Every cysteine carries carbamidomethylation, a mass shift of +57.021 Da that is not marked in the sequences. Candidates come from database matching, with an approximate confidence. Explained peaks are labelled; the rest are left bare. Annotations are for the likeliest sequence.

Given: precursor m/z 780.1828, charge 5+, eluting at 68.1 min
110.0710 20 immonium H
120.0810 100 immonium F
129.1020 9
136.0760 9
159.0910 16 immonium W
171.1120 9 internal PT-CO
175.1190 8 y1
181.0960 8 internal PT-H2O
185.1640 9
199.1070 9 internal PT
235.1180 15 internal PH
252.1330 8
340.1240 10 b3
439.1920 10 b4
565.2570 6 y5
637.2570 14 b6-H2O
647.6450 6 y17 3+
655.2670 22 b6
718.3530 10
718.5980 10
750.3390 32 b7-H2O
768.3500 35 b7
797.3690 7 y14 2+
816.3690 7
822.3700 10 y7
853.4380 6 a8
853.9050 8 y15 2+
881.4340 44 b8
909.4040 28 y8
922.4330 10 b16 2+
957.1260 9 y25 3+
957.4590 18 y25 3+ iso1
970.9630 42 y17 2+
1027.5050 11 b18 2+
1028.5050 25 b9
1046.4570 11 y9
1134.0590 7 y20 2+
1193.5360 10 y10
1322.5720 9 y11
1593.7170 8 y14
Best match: DSHVDTILFPTAWM(ox)NVLPHLSAIEFHSAWAMGMR
How sure: 98%
Mods: oxidation on M14
Theoretical neutral mass: 3895.8637 Da
Observed mass: 3895.878 Da
Stretches of unproven order: D1-H3, D5-T6, P10-M14, N15-V16, S21-I23, A28-W29, A30-M33

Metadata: The digesting enzyme was trypsin. Measurements were performed with Q Exactive HF-X as the instrument.